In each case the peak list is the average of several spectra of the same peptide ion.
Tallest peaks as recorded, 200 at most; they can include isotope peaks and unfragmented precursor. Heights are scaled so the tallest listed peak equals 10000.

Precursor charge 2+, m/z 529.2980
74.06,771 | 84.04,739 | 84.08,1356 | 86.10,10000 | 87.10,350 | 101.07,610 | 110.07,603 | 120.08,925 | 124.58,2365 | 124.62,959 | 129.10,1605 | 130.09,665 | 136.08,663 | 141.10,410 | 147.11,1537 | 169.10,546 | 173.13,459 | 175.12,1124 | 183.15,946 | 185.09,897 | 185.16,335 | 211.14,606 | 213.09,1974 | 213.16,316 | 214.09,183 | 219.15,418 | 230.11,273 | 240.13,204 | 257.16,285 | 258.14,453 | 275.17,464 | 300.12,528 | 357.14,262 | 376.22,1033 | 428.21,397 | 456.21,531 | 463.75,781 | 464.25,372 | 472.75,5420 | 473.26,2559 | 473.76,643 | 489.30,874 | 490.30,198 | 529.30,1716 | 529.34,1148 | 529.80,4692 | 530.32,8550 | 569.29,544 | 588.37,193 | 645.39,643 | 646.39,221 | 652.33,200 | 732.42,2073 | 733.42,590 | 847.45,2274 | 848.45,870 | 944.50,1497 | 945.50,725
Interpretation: IPDSGVLTQK (99%)
Modified residues: none
Explained intensity: 67%
Bond coverage: 9 of 9
Protein: Mating pair stabilization protein TraN (traN, P24082)
Assignments: 147.11: y1 | 275.17: y2 | 376.22: y3 | 489.30: y4 | 588.37: y5 | 645.39: y6 | 732.42: y7 | 847.45: y8 | 944.50: y9 | 472.75: y9^2 | 211.14: b2 | 569.29: b6 | 129.10: y1-18 | 130.09: y1-17 | 257.16: y2-18 | 258.14: y2-17 | 463.75: y9-18^2 | 183.15: a2 | 529.30: prec^2 | 185.09: internal PD-28 | 185.16: internal VL-28 | 213.09: internal PD | 213.16: internal VL | 230.11: internal TQ | 300.12: internal PDS | 357.14: internal PDSG | 456.21: internal PDSGV | 74.06: imm T | 84.04: imm Q-17 | 84.08: imm K-17 | 86.10: imm L/I | 101.07: imm Q | 87.10: imm L/I 13C | 214.09: internal PD 13C | 464.25: y9-18^2 13C | 473.26: y9^2 13C | 473.76: y9^2 13C2 | 490.30: y4 13C | 646.39: y6 13C | 733.42: y7 13C | 848.45: y8 13C | 945.50: y9 13C

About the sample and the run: The biological material was derived from Escherichia coli. Fragmentation technique: HCD.